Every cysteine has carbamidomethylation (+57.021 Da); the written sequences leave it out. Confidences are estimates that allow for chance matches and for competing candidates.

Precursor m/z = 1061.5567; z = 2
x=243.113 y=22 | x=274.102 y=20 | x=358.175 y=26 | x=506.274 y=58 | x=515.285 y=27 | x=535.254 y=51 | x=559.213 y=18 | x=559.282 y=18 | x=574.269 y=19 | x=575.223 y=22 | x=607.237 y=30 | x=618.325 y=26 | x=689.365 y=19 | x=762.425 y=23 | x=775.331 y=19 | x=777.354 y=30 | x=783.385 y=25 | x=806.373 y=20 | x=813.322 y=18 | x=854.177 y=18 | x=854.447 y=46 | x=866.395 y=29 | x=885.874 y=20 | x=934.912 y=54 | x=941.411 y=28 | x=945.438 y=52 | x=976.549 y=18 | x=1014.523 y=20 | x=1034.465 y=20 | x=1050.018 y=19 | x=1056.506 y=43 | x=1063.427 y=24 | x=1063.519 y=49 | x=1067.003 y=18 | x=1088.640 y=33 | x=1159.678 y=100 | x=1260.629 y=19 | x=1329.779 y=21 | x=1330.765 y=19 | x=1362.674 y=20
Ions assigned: 535.254 (y5), 1088.640 (y10), 1159.678 (y11 +A), 1329.779 (y13 +GI), 575.223 (b6), 1034.465 (b11), 1260.629 (b13 +LL), 775.331 (b8-H2O), 945.438 (b10-H2O), 274.102 (internal SAD)
First choice: SVSADDFAGIALLTLIGAEMK
Probability correct: 0.90
Runners-up: none
Mods: none
Cleavages seen: 6 of 20
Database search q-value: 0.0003
Order taken from the database: S1-D6, F7-A8, G9-I10, T14-I16, G17-K21

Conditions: The specimen is from Arabidopsis thaliana. Sample details: extract: IgG bead affinity purification, in-gel tryptic digest. Protease for the digest: trypsin. Instrument for these spectra: maXis.